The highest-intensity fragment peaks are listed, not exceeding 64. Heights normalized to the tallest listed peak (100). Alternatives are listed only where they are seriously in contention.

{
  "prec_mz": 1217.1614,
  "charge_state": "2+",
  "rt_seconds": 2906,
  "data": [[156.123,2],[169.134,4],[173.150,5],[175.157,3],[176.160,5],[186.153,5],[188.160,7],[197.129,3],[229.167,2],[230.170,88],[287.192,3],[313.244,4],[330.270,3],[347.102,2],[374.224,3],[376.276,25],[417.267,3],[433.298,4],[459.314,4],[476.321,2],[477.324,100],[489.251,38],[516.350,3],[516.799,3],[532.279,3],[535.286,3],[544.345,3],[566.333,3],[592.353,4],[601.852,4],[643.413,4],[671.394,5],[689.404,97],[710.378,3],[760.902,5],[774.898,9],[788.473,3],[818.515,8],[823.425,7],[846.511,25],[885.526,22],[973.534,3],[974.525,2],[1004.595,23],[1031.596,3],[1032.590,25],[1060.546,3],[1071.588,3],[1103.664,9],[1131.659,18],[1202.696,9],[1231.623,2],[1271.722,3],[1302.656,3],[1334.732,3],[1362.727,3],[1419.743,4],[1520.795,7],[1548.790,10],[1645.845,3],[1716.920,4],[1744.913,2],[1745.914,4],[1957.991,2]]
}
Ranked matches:
#1 [TMT6plex]-GSDK[TMT6plex]WVAC[Carbamidomethyl]GEPVPDTK[TMT6plex] (firm, 99%)
Modifications: a TMT 6/10/11-plex tag on the N-terminus, a TMT 6/10/11-plex tag on K4, carbamidomethylation on C8 and a TMT 6/10/11-plex tag on K16; Elemental formula: C99[13C]12H176N23[15N]3O32S; Calculated mass: 2432.2978 Da; Mass error: +4.3 ppm; Matched intensity: 88%; Cleavages seen: 15 of 15; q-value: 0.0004; Measured neutral mass: 2432.308 Da; Stretches of unproven order: none
Fragment annotation: 477.324 y_2+ | 689.404 y_4+ | 230.170 intact tag | 489.251 b_3+ | 376.276 y_1+ | 1032.590 b_5+ | 846.511 b_4+ | 1004.595 a_5+ | 885.526 y_6+ | 1131.659 b_6+ | 1548.790 b_10+ | 1202.696 b_7+ | 1103.664 a_6+ | 774.898 b_10++ | 818.515 a_4+ | 1520.795 a_10+ | 823.425 b_11++ | 671.394 y_4-H2O+ | 1419.743 b_9+ | 169.134 internal PV-CO | 643.413 internal K[TMT6plex]WV | 1716.920 a_12+ | 592.353 y_3+ | 459.314 y_2-H2O+ | 1745.914 b_12+ iso1 | 788.473 y_5+ | 287.192 b_1+ | 710.378 b_9++ | 1302.656 y_10+ | 1645.845 b_11+ | 1362.727 b_8+ | 1334.732 a_8+ | 1071.588 y_8+ | 516.350 internal K[TMT6plex]W-CO | 544.345 internal K[TMT6plex]W | 374.224 b_2+ | 197.129 internal PV | 1744.913 b_12+ | 1231.623 y_9+ | 347.102 internal C[Carbamidomethyl]GE

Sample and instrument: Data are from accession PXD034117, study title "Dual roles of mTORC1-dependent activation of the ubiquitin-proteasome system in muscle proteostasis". Sampled organism(s): Mus musculus. Recorded for this sample: material: skeletal muscle. For digestion, trypsin was used. Instrument of acquisition: Q Exactive HF.